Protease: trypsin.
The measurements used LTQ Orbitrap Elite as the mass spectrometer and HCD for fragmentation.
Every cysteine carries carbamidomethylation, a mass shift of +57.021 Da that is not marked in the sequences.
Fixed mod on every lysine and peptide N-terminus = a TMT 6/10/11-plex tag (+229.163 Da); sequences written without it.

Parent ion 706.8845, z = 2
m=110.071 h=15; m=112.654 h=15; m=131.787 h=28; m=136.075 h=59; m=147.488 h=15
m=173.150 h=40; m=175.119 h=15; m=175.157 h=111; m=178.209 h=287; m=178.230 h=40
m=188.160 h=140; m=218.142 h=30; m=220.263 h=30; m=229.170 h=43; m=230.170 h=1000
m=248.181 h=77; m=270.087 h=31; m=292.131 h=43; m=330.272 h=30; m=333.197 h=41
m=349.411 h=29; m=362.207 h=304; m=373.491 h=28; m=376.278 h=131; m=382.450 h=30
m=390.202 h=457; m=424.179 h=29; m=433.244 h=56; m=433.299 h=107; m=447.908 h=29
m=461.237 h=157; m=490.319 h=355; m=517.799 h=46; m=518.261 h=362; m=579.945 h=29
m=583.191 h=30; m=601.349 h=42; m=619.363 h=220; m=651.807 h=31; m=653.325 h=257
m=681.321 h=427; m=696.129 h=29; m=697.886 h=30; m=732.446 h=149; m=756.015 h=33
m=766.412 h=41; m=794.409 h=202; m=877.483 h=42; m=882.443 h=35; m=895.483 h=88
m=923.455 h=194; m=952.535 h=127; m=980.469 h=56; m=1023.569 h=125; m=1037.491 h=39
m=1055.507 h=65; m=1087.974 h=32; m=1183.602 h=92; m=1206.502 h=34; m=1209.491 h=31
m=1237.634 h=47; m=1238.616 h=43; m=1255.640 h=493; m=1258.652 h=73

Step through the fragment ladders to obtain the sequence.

Since the precursor at m/z 706.8845 has charge 2+, its neutral mass is 1411.754 Da.

With water plus a proton (19.018) as the starting point, the y ladder from the C-terminus reads:
y1 376.278: +357.260 = K(+229.16)
y2 433.299: +57.021 = G
y3 490.319: +57.020 = G
y4 619.363: +129.044 = E
y5 732.446: +113.083 = L/I
y7 952.535: +220.089 = maybe G + Y; order not shown
y8 1023.569: +71.034 = A
From the end of the y ladder to the whole peptide (MH+): 389.19 = C(+57.02) with the terminal +229.16

The b ladder begins at 1.007 (a proton) and is read from the N-terminus:
b1 390.202: +389.195 = C(+57.02) with the terminal +229.16
b2 461.237: +71.035 = A
b3 518.261: +57.024 = G
b4 681.321: +163.060 = Y
b5 794.409: +113.088 = L/I
b6 923.455: +129.046 = E
b7 980.469: +57.014 = G
b8 1037.491: +57.022 = G
The last b ion falls 357.26 short of MH+ minus water, which corresponds to K(+229.16)

Peptide: CAGYLEGGK | calculated mass: 1411.754 Da. The masses do not tell L from I, so that choice is not read from the ladders.

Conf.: 99%
Explained peaks: {"intact tag": 230.170, "b1": 390.202, "b4": 681.321, "b3": 518.261, "y3": 490.319, "a1": 362.207, "a4": 653.325, "y4": 619.363, "b5": 794.409, "b6": 923.455, "b2": 461.237, "y5": 732.446, "y1": 376.278, "y7": 952.535, "y8": 1023.569, "y2": 433.299, "imm(Y)": 136.075, "b7": 980.469, "a2": 433.244, "int(AGY)": 292.131, "y4-H2O": 601.349, "a5": 766.412, "b8": 1037.491, "prec-H2O^2": 697.886}